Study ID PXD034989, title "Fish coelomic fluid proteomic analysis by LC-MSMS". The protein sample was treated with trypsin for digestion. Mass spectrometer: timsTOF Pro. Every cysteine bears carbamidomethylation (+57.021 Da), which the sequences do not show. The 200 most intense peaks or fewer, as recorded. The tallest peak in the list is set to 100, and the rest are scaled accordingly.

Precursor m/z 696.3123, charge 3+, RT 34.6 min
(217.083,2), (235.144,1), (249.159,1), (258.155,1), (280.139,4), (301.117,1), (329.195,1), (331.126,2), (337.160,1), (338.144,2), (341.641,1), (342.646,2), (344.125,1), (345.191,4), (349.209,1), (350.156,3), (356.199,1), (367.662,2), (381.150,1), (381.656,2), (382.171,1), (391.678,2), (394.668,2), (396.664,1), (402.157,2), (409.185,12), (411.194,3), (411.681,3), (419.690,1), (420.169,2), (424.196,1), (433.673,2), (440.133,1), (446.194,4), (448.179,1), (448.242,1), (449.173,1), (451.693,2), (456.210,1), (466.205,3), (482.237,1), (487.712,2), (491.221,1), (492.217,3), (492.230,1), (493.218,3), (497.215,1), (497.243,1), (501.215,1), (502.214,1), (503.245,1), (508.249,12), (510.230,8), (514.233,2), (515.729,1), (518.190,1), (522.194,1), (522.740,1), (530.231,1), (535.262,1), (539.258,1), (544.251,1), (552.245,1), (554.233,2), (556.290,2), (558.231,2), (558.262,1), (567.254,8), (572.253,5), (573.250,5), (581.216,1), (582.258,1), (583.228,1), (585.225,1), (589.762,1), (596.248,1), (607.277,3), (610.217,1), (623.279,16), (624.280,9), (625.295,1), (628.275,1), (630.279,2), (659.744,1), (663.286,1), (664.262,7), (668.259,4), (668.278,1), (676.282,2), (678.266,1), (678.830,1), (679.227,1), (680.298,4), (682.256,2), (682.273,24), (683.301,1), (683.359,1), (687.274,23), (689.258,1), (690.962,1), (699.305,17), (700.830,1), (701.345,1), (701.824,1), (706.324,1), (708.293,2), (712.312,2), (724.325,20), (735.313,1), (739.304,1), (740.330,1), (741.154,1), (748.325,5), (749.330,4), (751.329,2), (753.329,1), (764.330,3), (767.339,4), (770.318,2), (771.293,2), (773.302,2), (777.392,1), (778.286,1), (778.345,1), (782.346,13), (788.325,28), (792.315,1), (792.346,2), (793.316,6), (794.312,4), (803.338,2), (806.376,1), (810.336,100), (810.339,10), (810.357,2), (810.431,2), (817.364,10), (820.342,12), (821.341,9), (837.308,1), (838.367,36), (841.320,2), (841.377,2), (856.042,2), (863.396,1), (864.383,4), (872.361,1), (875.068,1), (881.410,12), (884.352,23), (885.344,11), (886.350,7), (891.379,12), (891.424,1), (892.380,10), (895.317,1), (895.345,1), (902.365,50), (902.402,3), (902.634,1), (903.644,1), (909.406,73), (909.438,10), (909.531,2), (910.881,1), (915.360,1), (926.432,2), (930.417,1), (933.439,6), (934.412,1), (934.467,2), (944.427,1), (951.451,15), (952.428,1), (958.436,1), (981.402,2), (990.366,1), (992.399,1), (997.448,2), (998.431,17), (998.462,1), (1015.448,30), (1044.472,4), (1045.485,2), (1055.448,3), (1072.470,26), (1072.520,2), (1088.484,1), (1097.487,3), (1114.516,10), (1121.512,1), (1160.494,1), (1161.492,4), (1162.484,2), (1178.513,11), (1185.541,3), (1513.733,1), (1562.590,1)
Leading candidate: AAHETGDQVYLNTDYSM(+15.99)R (almost certain, 99%)
Modified residues: oxidation on M17; Precursor error: +4.3 ppm; Explained intensity: 60%; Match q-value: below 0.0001; Protein match: chitinase (LOC116043514, A0A8D0AGS5); Location: 231-248; Observed mass: 2085.915 Da
Peak assignments: 572.253 (y4) | 687.274 (y5 +D) | 788.325 (y6 +T) | 394.668 (y6^2) | 902.365 (y7 +N) | 451.693 (y7^2) | 1015.448 (y8 +L) | 1178.513 (y9 +Y) | 589.762 (y9^2) | 280.139 (b3 +AAH) | 409.185 (b4 +E) | 510.230 (b5 +T) | 567.254 (b6 +G) | 682.273 (b7 +D) | 341.641 (b7^2) | 810.339 (b8 +Q) | 909.406 (b9 +V) | 1072.470 (b10 +Y) | 1185.541 (b11 +L) | 700.830 (b13^2 +NT) | 258.155 (y2-CH4SO) | 508.249 (y4-CH4SO) | 554.233 (y4-H2O) | 623.279 (y5-CH4SO) | 724.325 (y6-CH4SO) | 770.318 (y6-H2O) | 771.293 (y6-NH3) | 838.367 (y7-CH4SO) | 884.352 (y7-H2O) | 419.690 (y7-CH4SO^2) | 951.451 (y8-CH4SO) | 997.448 (y8-H2O) | 998.431 (y8-NH3) | 1114.516 (y9-CH4SO) | 1160.494 (y9-H2O) | 1161.492 (y9-NH3) | 630.279 (y10-H2O^2) | 492.217 (b5-H2O) | 664.262 (b7-H2O) | 792.315 (b8-H2O) | 793.316 (b8-NH3) | 396.664 (b8-H2O^2) | 891.379 (b9-H2O) | 446.194 (b9-H2O^2) | 1055.448 (b10-NH3) | 482.237 (a5) | 539.258 (a6) | 782.346 (a8) | 881.410 (a9) | 1044.472 (a10) | 217.083 (internal TD) | 301.117 (internal GDQ) | 331.126 (internal NTD) | 338.144 (internal AHE) | 624.280 (y5-CH4SO M+1) | 794.312 (b8-NH3 M+1) | 892.380 (b9-H2O M+1) | 1045.485 (a10 M+1)